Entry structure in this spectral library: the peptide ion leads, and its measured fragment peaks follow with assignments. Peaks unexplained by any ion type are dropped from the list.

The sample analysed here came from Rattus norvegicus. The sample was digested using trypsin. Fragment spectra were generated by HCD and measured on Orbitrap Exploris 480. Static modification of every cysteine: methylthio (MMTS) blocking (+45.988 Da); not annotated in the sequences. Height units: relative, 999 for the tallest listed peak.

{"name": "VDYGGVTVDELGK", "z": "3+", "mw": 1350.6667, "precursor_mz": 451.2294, "peaks": {"129.102": [280, "y1-H2O"], "130.087": [74, "y1-NH3"], "136.076": [999, "immonium Y"], "147.113": [203, "y1"], "173.128": [336, "internal VT-CO"], "186.124": [78, "y2-H2O"], "187.108": [81, "a2"], "201.124": [194, "internal VT"], "204.134": [277, "y2"], "215.102": [150, "b2"], "221.093": [85, "internal YG"], "245.078": [105, "internal DE"], "278.114": [97, "internal YGG"], "317.219": [225, "y3"], "344.146": [76, "internal VDE"], "358.163": [46, "internal DEL"], "393.137": [155, "internal DYGG"], "446.262": [93, "y4"], "464.215": [139, "a5"], "492.208": [197, "b5"], "561.287": [725, "y5"], "660.357": [308, "y6"], "674.316": [66, "b7-H2O"], "761.399": [224, "y7"], "956.508": [84, "y10-H2O"], "974.512": [53, "y10"]}}
Certainty: very high

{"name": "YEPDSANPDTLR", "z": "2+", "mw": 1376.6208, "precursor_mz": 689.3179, "peaks": {"136.076": [381, "immonium Y"], "158.091": [24, "y1-NH3"], "175.119": [85, "y1"], "185.092": [79, "internal PD-CO"], "213.087": [186, "internal PD"], "265.118": [425, "a2"], "288.202": [23, "y2"], "293.113": [195, "b2"], "300.118": [97, "internal PDS"], "371.156": [61, "internal PDSA"], "389.250": [97, "y3"], "485.199": [100, "internal PDSAN"], "504.277": [28, "y4"], "534.259": [149, "y10-H2O(2+)"], "543.264": [999, "y10(2+)"], "601.329": [490, "y5"], "715.371": [238, "y6"], "786.410": [114, "y7"], "873.440": [366, "y8"], "988.467": [258, "y9"], "1085.522": [703, "y10"]}}
Certainty: very high